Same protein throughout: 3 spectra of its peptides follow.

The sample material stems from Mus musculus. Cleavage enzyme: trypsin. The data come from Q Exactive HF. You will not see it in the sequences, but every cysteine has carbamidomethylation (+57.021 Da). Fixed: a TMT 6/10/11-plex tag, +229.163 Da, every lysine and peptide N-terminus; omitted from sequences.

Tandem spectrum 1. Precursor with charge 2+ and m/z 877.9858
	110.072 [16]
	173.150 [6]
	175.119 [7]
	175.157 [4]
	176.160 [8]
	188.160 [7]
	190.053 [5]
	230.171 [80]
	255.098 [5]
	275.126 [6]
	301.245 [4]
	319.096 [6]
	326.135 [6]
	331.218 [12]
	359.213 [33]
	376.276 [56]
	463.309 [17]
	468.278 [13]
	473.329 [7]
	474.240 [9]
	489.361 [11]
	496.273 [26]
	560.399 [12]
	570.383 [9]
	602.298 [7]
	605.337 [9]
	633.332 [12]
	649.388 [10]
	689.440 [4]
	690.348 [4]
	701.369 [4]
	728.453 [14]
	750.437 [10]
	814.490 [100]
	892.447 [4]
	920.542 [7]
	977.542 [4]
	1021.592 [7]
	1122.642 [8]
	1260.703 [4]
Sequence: EHHTTGLTWSK (0.99)
Peak identities:
110.072  immonium H
230.171  tag ion
275.126  internal HH
331.218  a(1)
359.213  b(1)
376.276  y(1)
463.309  y(2)
468.278  a(2)
496.273  b(2)
605.337  a(3)
633.332  b(3)
649.388  y(3)
690.348  b(10)^2
750.437  y(4)
892.447  b(6)
920.542  y(6)
1021.592  y(7)
1122.642  y(8)

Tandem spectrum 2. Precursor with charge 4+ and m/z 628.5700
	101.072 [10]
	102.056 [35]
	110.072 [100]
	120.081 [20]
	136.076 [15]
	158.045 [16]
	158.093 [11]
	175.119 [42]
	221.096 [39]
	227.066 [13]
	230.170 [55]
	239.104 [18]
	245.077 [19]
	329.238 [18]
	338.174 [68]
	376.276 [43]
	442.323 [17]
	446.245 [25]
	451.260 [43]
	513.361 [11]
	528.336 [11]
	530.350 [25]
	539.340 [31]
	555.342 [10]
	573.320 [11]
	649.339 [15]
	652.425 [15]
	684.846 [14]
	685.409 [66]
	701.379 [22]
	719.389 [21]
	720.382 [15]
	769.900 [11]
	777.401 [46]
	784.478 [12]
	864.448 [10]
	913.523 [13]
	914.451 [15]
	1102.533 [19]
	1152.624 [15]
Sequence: VLAGDVETHAEM(ox)VHGAFQAQR (0.90)
Peak identities:
101.072  immonium Q
102.056  immonium E
110.072  immonium H
120.081  immonium F
158.093  y(1)-NH3
175.119  y(1)
230.170  tag ion
329.238  b(1)
442.323  b(2)
513.361  b(3)
649.339  y(5)
685.409  b(5)
720.382  y(6)
777.401  y(7)
784.478  b(6)
913.523  b(7)
914.451  y(8)

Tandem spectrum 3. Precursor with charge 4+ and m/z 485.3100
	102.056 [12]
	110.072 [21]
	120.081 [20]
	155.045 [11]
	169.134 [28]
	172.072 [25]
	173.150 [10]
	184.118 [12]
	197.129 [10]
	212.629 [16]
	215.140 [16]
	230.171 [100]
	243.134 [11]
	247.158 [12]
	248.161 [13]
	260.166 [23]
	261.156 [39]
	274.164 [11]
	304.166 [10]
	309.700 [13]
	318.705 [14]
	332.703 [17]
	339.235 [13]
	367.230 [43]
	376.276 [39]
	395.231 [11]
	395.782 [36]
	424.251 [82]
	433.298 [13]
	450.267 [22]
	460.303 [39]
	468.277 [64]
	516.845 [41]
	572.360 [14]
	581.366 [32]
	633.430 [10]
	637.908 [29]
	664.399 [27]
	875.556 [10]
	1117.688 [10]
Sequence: HTPVLELEGKK (0.90)
Peak identities:
102.056  immonium E
110.072  immonium H
169.134  internal PV-CO
184.118  b(1)^2
197.129  internal PV
215.140  internal LE-CO
230.171  tag ion
243.134  internal LE
274.164  b(3)-H2O^2
332.703  b(4)^2
339.235  a(1)
367.230  b(1)
376.276  y(1)
395.782  y(3)^2
450.267  b(2)-H2O
460.303  y(4)^2
468.277  b(2)
516.845  y(5)^2
572.360  y(6)-H2O^2
581.366  y(6)^2
637.908  y(7)^2
664.399  b(4)

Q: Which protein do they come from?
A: Adenylyl cyclase-associated protein 2 (Cap2, Q9CYT6).

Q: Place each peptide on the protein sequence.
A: VLAGDVETHAEMVHGAFQAQR (66-86), EHHTTGLTWSK (201-211), HTPVLELEGKK (320-330).

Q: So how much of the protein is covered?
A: 9% (43 of 476 residues).